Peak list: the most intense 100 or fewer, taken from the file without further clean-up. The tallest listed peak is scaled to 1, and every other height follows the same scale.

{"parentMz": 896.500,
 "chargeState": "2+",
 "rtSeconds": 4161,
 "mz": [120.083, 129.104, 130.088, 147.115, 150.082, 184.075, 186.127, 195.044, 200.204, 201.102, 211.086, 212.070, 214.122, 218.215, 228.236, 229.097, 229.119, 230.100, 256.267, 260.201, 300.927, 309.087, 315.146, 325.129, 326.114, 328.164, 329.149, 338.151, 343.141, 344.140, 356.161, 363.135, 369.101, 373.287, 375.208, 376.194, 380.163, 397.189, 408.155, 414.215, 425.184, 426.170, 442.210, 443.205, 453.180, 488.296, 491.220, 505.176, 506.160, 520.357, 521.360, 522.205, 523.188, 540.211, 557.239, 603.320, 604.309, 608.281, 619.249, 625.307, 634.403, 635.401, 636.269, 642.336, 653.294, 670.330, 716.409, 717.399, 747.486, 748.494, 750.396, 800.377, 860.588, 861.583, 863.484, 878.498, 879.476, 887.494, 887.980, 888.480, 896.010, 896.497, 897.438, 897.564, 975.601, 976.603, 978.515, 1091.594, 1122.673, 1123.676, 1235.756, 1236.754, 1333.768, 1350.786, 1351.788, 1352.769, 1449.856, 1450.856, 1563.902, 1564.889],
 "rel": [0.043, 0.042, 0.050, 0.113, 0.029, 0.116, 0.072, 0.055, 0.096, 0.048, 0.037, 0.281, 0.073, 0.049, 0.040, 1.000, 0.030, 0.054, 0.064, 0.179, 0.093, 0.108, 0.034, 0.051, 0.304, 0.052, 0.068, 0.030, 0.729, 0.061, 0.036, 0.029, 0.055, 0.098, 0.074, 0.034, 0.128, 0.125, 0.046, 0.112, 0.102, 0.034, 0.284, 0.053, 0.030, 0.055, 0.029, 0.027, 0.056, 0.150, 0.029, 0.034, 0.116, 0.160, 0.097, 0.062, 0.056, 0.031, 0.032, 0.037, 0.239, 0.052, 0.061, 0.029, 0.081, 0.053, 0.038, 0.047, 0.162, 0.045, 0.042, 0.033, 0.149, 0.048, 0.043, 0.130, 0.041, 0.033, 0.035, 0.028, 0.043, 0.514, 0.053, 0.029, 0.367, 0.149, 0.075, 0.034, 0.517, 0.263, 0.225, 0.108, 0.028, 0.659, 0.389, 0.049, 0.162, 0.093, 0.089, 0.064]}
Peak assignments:
- y1 +K, 147.115
- y2 +L, 260.201
- y3 +I, 373.287
- y4 +F, 520.357
- y5 +N, 634.403
- y6 +L, 747.486
- y8 +DL, 975.601
- y9 +F, 1122.673
- y10 +L, 1235.756
- y11 +D, 1350.786
- y12 +V, 1449.856
- y13 +N, 1563.902
- b2 +NN, 229.097
- b3 +N, 343.141
- b4 +V, 442.210
- b5 +D, 557.239
- b6 +L, 670.330
- y1-H2O, 129.104
- y1-NH3, 130.088
- y11-NH3, 1333.768
- b2-H2O, 211.086
- b2-NH3, 212.070
- b3-H2O, 325.129
- b3-NH3, 326.114
- b4-NH3, 425.184
- b5-NH3, 540.211
- b6-NH3, 653.294
- b7-NH3, 800.377
- a2, 201.102
- a3, 315.146
- a4, 414.215
- p-H2O(2+), 887.494
- p-NH3(2+), 887.980
- p(2+), 896.497
- internal-NV-CO, 186.127
- internal-NV, 214.122
- internal-NNV, 328.164
- internal-NVD, 329.149
- internal-LNF, 375.208
- internal-DLF, 376.194
- internal-LLNF, 488.296
- internal-DLFD, 491.220
- immonium F, 120.083
- b2 13C, 230.100
- y4 13C, 521.360
- y5 13C, 635.401
- y6 13C, 748.494
- p-NH3(2+) 13C, 888.480
- y8 13C, 976.603
- y9 13C, 1123.676
- y10 13C, 1236.754
- y11 13C, 1351.788
- y12 13C, 1450.856
Top candidate: NNNVDLFDLLNFILK
Confidence in the match: secure
Mods: none
Molecular formula: C83H130N20O24
Theoretical neutral mass: 1790.9567 Da
Share of listed intensity explained: 76%
Bonds covered: 12 of 14
Protein: DUF262 domain-containing protein (CNY62_09885, A0A291KHV5)
Protein positions: 236-250
Precursor neutral mass: 1790.985 Da
Stretches of unproven order: D8-L9

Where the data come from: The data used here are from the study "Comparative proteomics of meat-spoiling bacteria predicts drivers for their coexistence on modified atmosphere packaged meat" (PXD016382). Recorded for this sample: material: bacterial cells; medium: meat simulation medium; time: exponential growth phase. The peptides result from digestion with trypsin. Instrument: Q Exactive HF-X; fragmentation: HCD.